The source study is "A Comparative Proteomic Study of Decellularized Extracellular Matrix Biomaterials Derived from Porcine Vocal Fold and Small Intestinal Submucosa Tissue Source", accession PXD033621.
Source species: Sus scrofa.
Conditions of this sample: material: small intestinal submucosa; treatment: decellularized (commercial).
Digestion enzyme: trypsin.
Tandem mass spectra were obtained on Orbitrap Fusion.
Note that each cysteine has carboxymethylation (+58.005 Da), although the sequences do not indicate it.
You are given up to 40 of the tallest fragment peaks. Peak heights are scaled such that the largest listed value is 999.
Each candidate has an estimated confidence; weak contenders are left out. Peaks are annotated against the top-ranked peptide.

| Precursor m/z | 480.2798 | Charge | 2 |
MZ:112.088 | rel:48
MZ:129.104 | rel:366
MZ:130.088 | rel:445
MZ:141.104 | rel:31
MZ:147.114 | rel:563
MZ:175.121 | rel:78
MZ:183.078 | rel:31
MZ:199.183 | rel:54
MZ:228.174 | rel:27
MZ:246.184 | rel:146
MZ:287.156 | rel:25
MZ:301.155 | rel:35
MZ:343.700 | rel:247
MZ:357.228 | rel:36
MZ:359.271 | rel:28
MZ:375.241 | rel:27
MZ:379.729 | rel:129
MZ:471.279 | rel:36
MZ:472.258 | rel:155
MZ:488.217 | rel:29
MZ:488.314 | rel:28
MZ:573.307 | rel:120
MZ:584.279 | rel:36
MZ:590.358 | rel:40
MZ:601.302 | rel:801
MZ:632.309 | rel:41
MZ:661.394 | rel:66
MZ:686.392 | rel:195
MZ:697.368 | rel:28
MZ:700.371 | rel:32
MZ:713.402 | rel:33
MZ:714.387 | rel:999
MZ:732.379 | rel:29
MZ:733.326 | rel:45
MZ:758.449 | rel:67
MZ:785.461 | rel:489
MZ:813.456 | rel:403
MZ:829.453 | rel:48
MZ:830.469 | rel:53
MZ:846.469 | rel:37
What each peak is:
ion	m/z
y1	147.11
y2	246.18
y3	359.27
y4	488.31
y7	846.47
b3	357.23
b4	472.26
b5	601.30
b5 2+	301.16
b6	714.39
b7	813.46
y1-H2O	129.10
y1-NH3	130.09
y2-H2O	228.17
y7-NH3	829.45
b5-NH3	584.28
b6-NH3	697.37
a5	573.31
a6	686.39
a7	785.46
precursor-H2O 2+	471.28
internal SRDE	488.22
imm(R-NH3)	112.09
Putative peptide: LSRDELVK
Assignment confidence: secure
Mods: none
Molecular formula: C41H74N12O14
Error: +0.3 ppm
Matched intensity: 83%
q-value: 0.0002
Neutral mass: 958.545 Da
Order taken from the database: S2-R3